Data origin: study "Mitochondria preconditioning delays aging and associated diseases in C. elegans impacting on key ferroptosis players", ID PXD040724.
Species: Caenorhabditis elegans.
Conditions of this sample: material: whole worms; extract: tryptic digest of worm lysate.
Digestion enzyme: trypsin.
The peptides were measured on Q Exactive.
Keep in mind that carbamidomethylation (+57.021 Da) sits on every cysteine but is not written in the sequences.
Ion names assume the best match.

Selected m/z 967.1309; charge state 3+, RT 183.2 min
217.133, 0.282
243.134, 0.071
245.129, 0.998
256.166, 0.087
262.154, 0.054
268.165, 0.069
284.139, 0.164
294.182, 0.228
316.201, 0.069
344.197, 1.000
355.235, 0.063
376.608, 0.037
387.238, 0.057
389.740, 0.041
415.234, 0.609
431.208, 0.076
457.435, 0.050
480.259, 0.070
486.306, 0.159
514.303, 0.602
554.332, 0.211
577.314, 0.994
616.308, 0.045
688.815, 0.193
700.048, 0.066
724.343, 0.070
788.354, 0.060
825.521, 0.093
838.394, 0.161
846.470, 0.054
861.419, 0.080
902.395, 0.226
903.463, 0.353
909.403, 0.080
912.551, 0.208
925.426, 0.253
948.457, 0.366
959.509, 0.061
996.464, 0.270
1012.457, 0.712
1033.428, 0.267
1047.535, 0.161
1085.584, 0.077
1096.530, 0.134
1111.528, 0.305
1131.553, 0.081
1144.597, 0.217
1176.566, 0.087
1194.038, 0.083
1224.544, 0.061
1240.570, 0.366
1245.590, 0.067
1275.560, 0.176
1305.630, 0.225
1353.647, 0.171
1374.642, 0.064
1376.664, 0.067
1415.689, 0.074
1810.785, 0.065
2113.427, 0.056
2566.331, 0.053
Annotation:
ion	m/z
y2 +FK	294.182
y3 +W	480.259
y4 +P	577.314
y5 +M(ox)	724.343
y6 +N	838.394
y7 +S	925.426
y8 +S	1012.457
y9 +V	1111.528
y10 +E	1240.570
y11 +L	1353.647
b3 +AVP	268.165
b4 +F	415.234
b5 +V	514.303
b14	1415.689
y8-CH4SO	948.457
y10-CH4SO	1176.566
a4	387.238
a5	486.306
int(VPF)	344.197
int(PWF)	431.208
int(PFVPI)	554.332
int(PISGFN)	616.308
Sequences that fit:
  AVPFVPISGFNGDNMLEVSSNM(ox)PWFK [0.99]
Theoretical neutral mass: 2898.3721 Da
Mass error: -0.4 ppm
Intensity explained: 55%
From protein: Elongation factor 1-alpha (eef-1A.1, P53013)
Position in protein: 187-212
Taxon: Caenorhabditis elegans
Measured neutral mass: 2898.371 Da